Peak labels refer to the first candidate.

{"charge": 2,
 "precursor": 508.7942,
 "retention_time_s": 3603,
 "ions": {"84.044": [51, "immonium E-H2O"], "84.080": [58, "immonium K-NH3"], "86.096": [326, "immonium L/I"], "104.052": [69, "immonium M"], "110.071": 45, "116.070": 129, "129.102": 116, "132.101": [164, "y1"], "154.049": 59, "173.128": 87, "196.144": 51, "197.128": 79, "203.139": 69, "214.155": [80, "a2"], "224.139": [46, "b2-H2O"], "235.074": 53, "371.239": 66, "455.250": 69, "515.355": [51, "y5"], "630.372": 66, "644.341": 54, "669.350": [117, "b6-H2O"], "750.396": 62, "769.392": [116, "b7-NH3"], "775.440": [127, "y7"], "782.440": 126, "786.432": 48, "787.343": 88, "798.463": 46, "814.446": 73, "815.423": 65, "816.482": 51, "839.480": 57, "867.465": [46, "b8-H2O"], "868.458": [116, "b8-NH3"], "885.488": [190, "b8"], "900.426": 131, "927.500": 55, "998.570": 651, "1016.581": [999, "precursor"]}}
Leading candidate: QLMEGKVVL, 99%
Modifications: none
Calculated mass: 1015.5736 Da
Precursor mass error: +0.2 ppm
Explained intensity: 52%
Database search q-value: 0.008
Protein match: Small subunit processome component 20 homolog (UTP20, O75691)
Location: 1596-1604
Organism: Homo sapiens
Residues whose order the peaks leave open: Q1-L2, M3-E4, G5-V8

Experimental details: Sample from Homo sapiens. Digestion protocol: none (no protease). Mass spectrometer used: Orbitrap Fusion.